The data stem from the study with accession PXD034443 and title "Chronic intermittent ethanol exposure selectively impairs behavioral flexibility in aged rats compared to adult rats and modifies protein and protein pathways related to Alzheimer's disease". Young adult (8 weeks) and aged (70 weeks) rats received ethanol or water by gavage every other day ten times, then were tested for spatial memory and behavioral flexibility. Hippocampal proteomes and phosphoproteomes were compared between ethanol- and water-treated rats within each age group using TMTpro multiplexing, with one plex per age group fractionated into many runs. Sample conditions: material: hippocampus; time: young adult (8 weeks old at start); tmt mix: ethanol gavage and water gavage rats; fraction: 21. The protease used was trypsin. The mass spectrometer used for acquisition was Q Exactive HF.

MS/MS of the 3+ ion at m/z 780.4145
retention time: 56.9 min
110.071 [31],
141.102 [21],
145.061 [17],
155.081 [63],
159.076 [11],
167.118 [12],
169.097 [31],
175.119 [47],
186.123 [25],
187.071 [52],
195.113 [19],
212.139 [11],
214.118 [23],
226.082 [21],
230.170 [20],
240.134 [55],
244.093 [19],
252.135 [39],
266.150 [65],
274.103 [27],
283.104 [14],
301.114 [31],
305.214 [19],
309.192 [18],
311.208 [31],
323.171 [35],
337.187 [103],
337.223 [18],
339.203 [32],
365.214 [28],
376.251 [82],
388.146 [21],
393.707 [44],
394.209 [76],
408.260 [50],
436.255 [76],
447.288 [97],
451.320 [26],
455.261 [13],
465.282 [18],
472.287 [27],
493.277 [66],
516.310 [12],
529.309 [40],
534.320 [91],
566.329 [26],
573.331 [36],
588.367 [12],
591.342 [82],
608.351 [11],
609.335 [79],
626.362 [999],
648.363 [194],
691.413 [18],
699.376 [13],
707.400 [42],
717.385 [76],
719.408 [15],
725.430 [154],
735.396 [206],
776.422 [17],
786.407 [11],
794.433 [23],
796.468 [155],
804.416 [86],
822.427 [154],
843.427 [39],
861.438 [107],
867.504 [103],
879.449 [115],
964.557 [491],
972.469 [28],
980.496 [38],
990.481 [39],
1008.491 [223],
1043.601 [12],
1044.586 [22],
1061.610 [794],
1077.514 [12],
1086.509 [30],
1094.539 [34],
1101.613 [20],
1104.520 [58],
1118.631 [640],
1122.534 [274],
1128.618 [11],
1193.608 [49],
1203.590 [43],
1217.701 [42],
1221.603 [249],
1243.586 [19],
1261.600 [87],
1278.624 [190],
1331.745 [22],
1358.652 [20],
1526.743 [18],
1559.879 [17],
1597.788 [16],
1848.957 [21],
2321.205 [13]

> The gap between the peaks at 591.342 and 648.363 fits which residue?
Observed difference: 57.021. Matching residue: glycine (G). Residue mass: 57.021.

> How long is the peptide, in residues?
Its length is 23 residues.

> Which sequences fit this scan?
* (+304.21)-AASGGSSGENVGPPAAVPGPLSR (99%)

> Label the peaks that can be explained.
626.362 y6, 1061.610 y11, 1118.631 y12, 964.557 y10, 1122.534 b10, 1221.603 b11, 1008.491 b9, 735.396 b6, 648.363 b5, 1278.624 b12, 796.468 y8, 822.427 b7, 725.430 y7, 879.449 b8, 861.438 b8-H2O, 867.504 y9, 337.187 PPAA internal, 447.288 b2, 534.320 b3, 1261.600 b12-NH3, 804.416 b7-H2O, 376.251 b1, 591.342 b4, 609.335 y6-NH3, 436.255 PPAAV internal, 717.385 b6-H2O, 493.277 PAAVPG internal, 266.150 PPA internal, 155.081 GP internal, 1104.520 b10-H2O, 240.134 PAA internal, 187.071 GE internal, 1193.608 a11, 175.119 y1, 1203.590 b11-H2O, 1217.701 y13, 707.400 a6, 529.309 y5, 252.135 GPP internal, 990.481 b9-H2O, 980.496 a9, 573.331 b4-H2O, 323.171 GPPA internal, 1094.539 a10, 339.203 PAAV internal, 301.114 GEN internal, 169.097 PA internal, 274.103 SGE internal, 472.287 y4, 186.123 NV-CO internal, 794.433 a7, 214.118 NV internal, 1331.745 y14, 1044.586 y11-NH3, 226.082 EN-H2O internal, 388.146 SGEN internal, 141.102 PA-CO internal, 1358.652 b13-NH3, 1101.613 y12-NH3, 305.214 tag ion, 195.113 PP internal, 244.093 EN internal, 1526.743 b15-NH3, 145.061 SG internal, 1597.788 b16-NH3, 283.104 GEN-H2O internal, 455.261 y4-NH3, 1043.601 y11-H2O, 167.118 PP-CO internal, 516.310 b3-H2O, 608.351 y6-H2O, 159.076 AS internal

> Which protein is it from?
Isoform 2 of Serine/threonine-protein kinase TAO2 (Taok2, Q9JLS3-2), residues 1017 to 1039; it is shared, with other genes numbering 1.

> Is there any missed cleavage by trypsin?
None present.

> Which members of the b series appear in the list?
b1, b2, b3, b4, b5, b6, b7, b8, b9, b10, b11 and b12.

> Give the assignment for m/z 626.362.
The peak at m/z 626.362 is the ion y6, which here means the last 6 residues (PGPLSR), charge 1+.